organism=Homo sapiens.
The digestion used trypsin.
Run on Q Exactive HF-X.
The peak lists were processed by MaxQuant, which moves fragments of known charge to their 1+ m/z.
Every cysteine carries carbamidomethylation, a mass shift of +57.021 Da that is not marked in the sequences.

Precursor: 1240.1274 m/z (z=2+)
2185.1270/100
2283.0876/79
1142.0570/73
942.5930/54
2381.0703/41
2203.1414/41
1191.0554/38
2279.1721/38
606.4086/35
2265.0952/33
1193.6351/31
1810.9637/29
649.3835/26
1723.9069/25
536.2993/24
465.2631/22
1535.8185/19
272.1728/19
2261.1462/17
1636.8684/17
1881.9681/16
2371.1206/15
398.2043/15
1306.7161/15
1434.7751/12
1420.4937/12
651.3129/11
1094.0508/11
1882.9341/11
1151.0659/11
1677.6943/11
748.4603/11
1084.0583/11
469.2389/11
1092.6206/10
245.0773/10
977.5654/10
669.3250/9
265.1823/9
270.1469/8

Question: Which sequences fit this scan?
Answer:
  EAPATQASSTTQLTDTQVLAAENK[+4.0251] | very strong, 99%

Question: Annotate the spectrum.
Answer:
mz,ion
265.1823,y2
270.1469,a3
398.2043,internal-PATQ
465.2631,y4
469.2389,internal-PATQA
536.2993,y5
649.3835,y6
651.3129,b7-H2O
669.3250,b7
748.4603,y7
977.5654,y9
1193.6351,y11
1306.7161,y12
1434.7751,y13
1535.8185,y14
1636.8684,y15
1723.9069,y16
1810.9637,y17
1881.9681,y18
2261.1462,y22-H2O
2279.1721,y22